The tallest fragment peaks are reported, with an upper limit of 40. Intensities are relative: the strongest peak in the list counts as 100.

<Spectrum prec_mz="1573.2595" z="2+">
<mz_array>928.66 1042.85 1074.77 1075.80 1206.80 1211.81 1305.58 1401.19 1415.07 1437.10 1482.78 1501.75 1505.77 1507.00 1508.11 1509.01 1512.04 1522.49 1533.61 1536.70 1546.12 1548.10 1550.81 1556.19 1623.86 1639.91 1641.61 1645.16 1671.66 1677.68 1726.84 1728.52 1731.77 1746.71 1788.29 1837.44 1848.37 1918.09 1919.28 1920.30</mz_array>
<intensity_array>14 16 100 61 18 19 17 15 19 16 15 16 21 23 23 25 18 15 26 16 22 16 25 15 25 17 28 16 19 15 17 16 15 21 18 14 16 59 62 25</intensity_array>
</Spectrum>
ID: EGPENIAAFIGEPLMAAGGVM[Oxidation]PPPATYWDK
Estimated probability: 0.55
Could also be: other (confidence 0.45)
Neutral mass: 3144.504 Da
Marked peaks: 1042.85 (b10+); 1074.77 (y9+); 1075.80 (y9+ iso1); 1211.81 (b12-NH3+); 1505.77 (y14+); 1509.01 (y29++); 1623.86 (b16-NH3+); 1918.09 (y18+); 1919.28 (y18+ iso1)

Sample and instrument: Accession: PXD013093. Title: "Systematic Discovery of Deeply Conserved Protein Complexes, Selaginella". Sampled organism(s): Selaginella moellendorffii. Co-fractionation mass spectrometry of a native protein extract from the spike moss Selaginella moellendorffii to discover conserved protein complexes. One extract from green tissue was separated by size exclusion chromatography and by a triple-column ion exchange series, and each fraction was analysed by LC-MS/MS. Recorded for this sample: run type: fraction series; material: green tissue; extract: native protein extract, size exclusion chromatography; fraction: SEC fraction 23. For digestion, trypsin was used. The spectra were recorded on Orbitrap Fusion Lumos. Low-resolution MS/MS; allow 0.5 m/z on fragment masses.